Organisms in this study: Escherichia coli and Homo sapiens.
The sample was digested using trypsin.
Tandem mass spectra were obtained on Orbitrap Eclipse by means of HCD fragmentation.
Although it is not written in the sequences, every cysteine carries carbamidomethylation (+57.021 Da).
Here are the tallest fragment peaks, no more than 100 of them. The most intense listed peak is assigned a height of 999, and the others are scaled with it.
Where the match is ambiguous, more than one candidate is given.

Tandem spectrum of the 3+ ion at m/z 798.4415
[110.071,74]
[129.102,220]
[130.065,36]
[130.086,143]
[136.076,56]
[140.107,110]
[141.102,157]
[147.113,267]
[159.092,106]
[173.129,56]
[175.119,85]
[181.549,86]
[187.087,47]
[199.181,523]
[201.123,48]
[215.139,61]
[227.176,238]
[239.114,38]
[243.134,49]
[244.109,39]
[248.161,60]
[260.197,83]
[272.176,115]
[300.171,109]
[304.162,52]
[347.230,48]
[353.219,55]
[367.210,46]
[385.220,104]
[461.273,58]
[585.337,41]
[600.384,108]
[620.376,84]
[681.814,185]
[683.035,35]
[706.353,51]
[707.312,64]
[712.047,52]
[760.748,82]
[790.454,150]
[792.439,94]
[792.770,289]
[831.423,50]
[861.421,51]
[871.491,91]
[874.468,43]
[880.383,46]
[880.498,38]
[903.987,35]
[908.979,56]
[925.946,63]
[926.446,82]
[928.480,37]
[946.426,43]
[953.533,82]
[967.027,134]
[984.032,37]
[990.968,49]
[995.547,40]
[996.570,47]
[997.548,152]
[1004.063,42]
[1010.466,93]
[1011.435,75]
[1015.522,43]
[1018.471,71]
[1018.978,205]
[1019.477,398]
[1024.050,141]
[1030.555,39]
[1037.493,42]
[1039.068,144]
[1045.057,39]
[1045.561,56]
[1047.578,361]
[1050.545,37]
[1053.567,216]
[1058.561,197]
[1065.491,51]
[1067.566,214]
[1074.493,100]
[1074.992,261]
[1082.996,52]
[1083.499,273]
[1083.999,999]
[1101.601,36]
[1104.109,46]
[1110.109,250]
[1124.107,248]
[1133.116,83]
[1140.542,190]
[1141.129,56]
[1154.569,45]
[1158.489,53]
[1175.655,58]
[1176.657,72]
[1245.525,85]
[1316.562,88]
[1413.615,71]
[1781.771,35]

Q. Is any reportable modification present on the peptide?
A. Negative.

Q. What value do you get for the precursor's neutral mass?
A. In daltons, 2392.303, from (m/z − 1.00728) × 3.

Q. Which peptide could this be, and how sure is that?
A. LWSTFHRPELVRPALENSLK
Assignment confidence: very high, 99%

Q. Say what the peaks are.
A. imm H = 110.071 | y1-H2O = 129.102 | y1-NH3 = 130.086 | y1 = 147.113 | imm W = 159.092 | y2 = 260.197 | a2 = 272.176 | b2 = 300.171 | y3 = 347.230 | y4 = 461.273 | y11^2+ = 620.376 | y19^3+ = 760.748 | parent-H2O^3+ = 792.439 | parent-NH3^3+ = 792.770 | y8 = 871.491 | b7 = 928.480 | y16^2+ = 953.533 | b16^2+ = 967.027 | y17-NH3^2+ = 995.547 | y17^2+ = 1004.063 | b17^2+ = 1024.050 | y18-NH3^2+ = 1039.068 | y18^2+ = 1047.578 | b18-H2O^2+ = 1058.561 | b18^2+ = 1067.566 | b19^2+ = 1124.107 | b9 = 1154.569